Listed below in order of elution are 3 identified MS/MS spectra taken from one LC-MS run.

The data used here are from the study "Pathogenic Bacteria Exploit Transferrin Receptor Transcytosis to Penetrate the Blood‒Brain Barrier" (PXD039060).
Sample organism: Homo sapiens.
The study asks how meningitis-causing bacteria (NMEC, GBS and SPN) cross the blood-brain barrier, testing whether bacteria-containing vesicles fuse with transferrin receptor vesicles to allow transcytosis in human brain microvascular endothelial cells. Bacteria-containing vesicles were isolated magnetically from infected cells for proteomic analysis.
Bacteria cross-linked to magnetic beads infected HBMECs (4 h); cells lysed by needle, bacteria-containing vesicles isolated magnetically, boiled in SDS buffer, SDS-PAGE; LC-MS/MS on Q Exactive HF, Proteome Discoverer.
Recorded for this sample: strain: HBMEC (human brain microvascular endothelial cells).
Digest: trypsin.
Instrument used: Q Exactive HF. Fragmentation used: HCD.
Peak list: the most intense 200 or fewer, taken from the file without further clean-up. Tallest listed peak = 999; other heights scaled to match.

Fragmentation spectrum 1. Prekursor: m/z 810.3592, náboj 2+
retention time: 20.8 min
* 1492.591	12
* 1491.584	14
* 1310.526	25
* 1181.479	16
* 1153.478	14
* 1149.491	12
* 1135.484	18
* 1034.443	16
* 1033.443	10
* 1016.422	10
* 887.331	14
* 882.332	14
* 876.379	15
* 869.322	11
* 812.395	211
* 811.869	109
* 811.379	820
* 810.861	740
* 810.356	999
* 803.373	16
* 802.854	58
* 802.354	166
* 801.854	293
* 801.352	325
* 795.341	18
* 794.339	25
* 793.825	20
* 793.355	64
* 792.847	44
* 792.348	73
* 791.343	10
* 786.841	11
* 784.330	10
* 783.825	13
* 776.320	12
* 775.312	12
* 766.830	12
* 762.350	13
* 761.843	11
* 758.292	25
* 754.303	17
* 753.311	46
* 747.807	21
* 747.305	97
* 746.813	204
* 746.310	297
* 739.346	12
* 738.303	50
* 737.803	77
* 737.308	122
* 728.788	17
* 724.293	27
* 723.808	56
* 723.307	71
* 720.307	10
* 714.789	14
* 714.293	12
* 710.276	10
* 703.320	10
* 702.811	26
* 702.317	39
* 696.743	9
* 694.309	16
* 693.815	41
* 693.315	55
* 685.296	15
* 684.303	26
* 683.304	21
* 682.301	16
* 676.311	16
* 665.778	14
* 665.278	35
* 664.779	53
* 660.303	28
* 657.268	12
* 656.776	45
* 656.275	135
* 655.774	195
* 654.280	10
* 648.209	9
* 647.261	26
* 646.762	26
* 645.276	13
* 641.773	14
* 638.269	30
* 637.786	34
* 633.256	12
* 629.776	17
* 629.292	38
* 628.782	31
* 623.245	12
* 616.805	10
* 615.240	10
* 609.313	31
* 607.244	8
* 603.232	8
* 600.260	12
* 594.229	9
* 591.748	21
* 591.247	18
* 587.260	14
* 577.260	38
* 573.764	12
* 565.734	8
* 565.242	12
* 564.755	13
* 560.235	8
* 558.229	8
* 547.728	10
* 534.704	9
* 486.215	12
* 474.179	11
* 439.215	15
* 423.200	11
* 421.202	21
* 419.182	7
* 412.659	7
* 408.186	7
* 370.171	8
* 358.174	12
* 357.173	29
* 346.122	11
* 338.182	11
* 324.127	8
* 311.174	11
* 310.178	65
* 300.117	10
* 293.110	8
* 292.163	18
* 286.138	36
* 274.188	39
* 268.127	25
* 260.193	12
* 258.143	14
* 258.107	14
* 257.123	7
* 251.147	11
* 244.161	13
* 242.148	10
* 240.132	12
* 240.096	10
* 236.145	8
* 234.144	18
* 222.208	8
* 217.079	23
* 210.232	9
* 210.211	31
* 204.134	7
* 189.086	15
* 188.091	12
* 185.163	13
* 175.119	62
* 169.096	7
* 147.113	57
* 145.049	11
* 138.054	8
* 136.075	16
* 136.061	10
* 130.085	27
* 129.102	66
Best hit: SEEQLKEEGIEYK plus a calcium ion in place of two protons (+37.947 Da), site not determined (prob. 0.90)
Protein match: Dihydrolipoyl dehydrogenase, mitochondrial (DLD, P09622)
Precursor neutral mass: 1618.704 Da
Peak identities: y(1) 147.113, y(2) 310.178, y(3) 439.215, y(5) 609.313, y(8) 1033.443, y(9)^2 573.764, y(10)^2 637.786, y(11)^2 702.317, y(12)^2 766.830, b(2) 217.079, b(3) 346.122, b(4) 474.179, b(5) 587.260, b(7) 882.332, b(9)^2 534.704, b(10) 1181.479, b(10)^2 591.247, b(11) 1310.526, b(11)^2 655.774, b(12)^2 737.308, y(1)-H2O 129.102, y(1)-NH3 130.085, y(2)-H2O 292.163, y(3)-H2O 421.202, y(7)-H2O 887.331, y(8)-NH3 1016.422, y(9)-H2O^2 564.755, y(9)-NH3^2 565.242, y(10)-H2O^2 628.782, y(10)-NH3^2 629.292, y(11)-H2O^2 693.315, b(11)-H2O^2 646.762, b(11)-NH3^2 647.261, b(12)-NH3^2 728.788, a(2) 189.086, precursor-H2O^2 801.352, precursor^2 810.356, imm. Y 136.075, b(10)^2 13C 591.748, b(11)^2 13C 656.275, b(11)^2 13C2 656.776, y(11)-H2O^2 13C 693.815, b(12)^2 13C 737.803, b(12)^2 13C2 738.303, precursor-H2O^2 13C 801.854, precursor-H2O^2 13C2 802.354, precursor-H2O^2 13C3 802.854, precursor^2 13C 810.861

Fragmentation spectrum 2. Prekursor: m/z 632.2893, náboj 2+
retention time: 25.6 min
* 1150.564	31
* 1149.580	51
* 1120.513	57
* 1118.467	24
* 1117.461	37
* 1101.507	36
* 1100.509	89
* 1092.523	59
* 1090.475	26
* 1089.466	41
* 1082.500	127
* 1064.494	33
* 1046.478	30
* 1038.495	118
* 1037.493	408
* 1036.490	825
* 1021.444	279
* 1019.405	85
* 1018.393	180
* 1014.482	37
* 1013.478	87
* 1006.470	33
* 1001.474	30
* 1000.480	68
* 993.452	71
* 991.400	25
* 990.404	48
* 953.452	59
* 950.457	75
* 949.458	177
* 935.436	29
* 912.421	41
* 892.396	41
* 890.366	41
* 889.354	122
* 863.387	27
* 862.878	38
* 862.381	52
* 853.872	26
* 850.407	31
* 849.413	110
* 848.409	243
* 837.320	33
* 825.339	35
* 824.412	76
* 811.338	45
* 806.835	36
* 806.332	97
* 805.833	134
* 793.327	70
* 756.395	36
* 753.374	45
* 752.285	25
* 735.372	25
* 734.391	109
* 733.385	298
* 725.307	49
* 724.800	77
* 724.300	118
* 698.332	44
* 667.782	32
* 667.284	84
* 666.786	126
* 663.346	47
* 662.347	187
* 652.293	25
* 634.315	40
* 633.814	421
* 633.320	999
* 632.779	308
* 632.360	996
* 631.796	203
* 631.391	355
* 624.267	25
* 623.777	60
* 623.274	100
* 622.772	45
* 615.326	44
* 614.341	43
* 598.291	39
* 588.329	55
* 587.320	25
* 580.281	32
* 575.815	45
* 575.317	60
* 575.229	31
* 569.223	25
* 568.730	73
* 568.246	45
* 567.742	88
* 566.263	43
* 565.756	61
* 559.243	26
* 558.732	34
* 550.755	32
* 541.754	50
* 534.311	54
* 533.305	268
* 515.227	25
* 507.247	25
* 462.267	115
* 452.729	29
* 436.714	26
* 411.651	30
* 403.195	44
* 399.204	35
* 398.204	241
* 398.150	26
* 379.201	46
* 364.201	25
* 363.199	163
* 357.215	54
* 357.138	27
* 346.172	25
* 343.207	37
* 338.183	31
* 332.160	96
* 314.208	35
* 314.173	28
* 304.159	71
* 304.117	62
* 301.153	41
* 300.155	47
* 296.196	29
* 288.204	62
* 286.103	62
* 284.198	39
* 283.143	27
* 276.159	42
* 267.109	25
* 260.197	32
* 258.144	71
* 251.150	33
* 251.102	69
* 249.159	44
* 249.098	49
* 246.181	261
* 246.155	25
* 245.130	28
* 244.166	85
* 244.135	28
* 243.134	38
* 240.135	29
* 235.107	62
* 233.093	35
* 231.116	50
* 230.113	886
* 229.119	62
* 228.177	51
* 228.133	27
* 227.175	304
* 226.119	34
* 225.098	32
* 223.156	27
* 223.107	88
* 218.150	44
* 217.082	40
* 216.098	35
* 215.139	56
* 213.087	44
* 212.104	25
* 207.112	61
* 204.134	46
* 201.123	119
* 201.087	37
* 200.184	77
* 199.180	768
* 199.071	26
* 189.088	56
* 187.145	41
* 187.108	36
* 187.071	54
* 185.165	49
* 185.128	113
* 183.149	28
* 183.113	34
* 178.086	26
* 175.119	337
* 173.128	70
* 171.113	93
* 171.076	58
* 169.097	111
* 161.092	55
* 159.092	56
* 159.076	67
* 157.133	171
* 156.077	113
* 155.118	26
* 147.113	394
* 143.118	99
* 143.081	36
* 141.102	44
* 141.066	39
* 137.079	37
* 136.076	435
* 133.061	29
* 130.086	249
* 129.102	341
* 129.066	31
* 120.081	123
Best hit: YSTDVSVDEVK, carrying a sodium ion in place of a proton (+21.982 Da) at an undetermined site (prob. 0.90)
Precursor neutral mass: 1262.564 Da
Peak identities: y(1) 147.113, y(2) 246.181, y(6) 698.332, y(8) 912.421, y(9) 1013.478, y(10) 1100.509, y(10)^2 550.755, b(2) 251.102, b(8) 889.354, b(9) 1018.393, b(10) 1117.461, y(1)-H2O 129.102, y(1)-NH3 130.086, y(3)-H2O 357.215, y(10)-H2O 1082.500, y(10)-H2O^2 541.754, b(2)-H2O 233.093, a(2) 223.107, a(9) 990.404, a(10) 1089.466, imm. Y 136.076, imm. Y 13C 137.079, b(8) 13C 890.366, a(9) 13C 991.400, y(9) 13C 1014.482, b(9) 13C 1019.405, a(10) 13C 1090.475, y(10) 13C 1101.507, b(10) 13C 1118.467

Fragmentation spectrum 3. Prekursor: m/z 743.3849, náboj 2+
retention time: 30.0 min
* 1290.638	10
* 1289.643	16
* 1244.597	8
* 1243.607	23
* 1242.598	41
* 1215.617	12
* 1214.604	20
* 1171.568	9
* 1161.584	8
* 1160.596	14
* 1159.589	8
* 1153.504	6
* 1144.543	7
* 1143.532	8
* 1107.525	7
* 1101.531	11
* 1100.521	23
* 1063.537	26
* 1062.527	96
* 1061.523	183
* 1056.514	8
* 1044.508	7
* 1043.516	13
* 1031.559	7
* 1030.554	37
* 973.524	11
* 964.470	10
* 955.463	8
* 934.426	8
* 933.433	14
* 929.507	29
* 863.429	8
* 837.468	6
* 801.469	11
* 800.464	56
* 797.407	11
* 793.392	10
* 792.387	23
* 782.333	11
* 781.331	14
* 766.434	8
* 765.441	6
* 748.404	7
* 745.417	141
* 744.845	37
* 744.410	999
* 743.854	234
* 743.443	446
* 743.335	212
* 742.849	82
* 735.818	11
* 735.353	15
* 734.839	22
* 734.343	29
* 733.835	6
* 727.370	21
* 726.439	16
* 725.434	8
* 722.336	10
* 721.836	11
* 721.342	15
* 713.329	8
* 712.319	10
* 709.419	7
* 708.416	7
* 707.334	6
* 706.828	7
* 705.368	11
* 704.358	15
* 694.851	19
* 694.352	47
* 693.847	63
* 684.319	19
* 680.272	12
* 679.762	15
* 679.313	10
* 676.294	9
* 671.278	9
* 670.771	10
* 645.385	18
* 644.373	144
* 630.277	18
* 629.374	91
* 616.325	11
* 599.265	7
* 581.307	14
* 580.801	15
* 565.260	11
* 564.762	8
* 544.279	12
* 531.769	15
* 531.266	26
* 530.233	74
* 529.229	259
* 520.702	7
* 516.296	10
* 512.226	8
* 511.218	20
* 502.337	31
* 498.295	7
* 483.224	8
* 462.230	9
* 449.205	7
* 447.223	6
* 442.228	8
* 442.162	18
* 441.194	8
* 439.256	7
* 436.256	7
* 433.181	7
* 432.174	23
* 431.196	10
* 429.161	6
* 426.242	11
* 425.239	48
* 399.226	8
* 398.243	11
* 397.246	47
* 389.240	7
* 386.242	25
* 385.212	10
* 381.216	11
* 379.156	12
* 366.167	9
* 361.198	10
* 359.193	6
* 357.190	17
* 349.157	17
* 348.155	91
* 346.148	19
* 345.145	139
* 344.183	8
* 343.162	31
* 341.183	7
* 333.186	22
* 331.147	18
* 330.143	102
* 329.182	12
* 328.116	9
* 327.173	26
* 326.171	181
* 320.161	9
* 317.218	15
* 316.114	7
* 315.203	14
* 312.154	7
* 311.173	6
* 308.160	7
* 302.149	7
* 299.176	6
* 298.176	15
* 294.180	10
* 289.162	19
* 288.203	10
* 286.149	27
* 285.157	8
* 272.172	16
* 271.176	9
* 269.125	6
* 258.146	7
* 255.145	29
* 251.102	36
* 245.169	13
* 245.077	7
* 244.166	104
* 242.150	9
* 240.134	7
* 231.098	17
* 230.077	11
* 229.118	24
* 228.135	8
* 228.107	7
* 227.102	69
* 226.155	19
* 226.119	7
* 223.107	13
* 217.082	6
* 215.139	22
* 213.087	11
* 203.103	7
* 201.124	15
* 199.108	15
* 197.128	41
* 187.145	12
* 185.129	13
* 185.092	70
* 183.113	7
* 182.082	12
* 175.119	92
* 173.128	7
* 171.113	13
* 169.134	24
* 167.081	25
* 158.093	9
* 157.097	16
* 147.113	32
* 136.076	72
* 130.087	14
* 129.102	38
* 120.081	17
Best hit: VPEVPTAPATDAAPK + a sodium ion in place of a proton (+21.982 Da) (site open) (prob. 0.90)
Protein match: Septin-9 (SEPTIN9, Q9UHD8)
Precursor neutral mass: 1484.755 Da
Peak identities: y(1) 147.113, y(2) 244.166, y(3) 315.203, y(4) 386.242, y(8) 792.387, y(9) 863.429, y(10) 964.470, y(11) 1061.523, y(11)^2 531.266, y(12) 1160.596, y(12)^2 580.801, y(13) 1289.643, y(14)^2 693.847, b(2) 197.128, b(3) 326.171, b(4) 425.239, b(11) 1100.521, b(12) 1171.568, b(13) 1242.598, y(1)-H2O 129.102, y(1)-NH3 130.087, y(2)-H2O 226.155, y(11)-H2O 1043.516, b(3)-H2O 308.160, a(2) 169.134, a(3) 298.176, a(4) 397.246, a(13) 1214.604, int. APA 240.134, int. TAPA 341.183, y(2) 13C 245.169, a(3) 13C 299.176, b(3) 13C 327.173, b(4) 13C 426.242, y(11)^2 13C 531.769, y(12)^2 13C 581.307, y(14)^2 13C 694.352, y(14)^2 13C2 694.851, y(8) 13C 793.392, y(11) 13C 1062.527, y(11) 13C2 1063.537, b(11) 13C 1101.531, a(13) 13C 1215.617, b(13) 13C 1243.607, y(13) 13C 1290.638